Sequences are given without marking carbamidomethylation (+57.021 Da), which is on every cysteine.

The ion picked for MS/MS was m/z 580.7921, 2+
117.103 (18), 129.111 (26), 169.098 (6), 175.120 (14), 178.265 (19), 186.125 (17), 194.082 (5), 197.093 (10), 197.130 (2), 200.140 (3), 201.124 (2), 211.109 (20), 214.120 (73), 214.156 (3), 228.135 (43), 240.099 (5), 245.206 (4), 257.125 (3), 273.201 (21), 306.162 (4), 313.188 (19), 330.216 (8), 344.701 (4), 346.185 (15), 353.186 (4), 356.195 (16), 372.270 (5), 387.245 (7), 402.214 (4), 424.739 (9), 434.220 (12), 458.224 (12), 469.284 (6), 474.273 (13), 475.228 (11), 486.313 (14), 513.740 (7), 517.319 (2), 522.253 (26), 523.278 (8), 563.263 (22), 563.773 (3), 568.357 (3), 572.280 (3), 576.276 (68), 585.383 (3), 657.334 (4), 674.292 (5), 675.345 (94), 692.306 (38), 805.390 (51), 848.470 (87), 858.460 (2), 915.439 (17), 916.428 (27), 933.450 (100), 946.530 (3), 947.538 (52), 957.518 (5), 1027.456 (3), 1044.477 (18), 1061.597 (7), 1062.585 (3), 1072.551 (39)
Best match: VQQLEEQMR
Reliability: 99%
Mass error: +3.5 ppm
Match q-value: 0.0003
Protein match: Cell division coordinator CpoB (cpoB, A0AAN1ELH0)
Location: 57-65
Observed mass: 1159.570 Da
Annotation:
y1 175.120
a2 200.140
b2-NH3 211.109
b2 228.135
y2 306.162
b3 356.195
y3 434.220
y7-H2O 2+ 458.224
b4 469.284
y8-H2O 2+ 522.253
y4 563.263
prec-NH3 2+ 572.280
y5-H2O 674.292
y5 692.306
y6 805.390
y7-H2O 915.439
y7-NH3 916.428
y7 933.450
y8-NH3 1044.477

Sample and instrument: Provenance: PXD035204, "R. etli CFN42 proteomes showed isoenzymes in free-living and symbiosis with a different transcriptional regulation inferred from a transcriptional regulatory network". organism=Rhizobium etli CFN 42. Sample details: strain: CFN42; material: bacteroids from root nodules; setting: symbiosis with Phaseolus vulgaris; time: 18 days post-inoculation. The digest was prepared with trypsin. Acquisition: HCD on LTQ.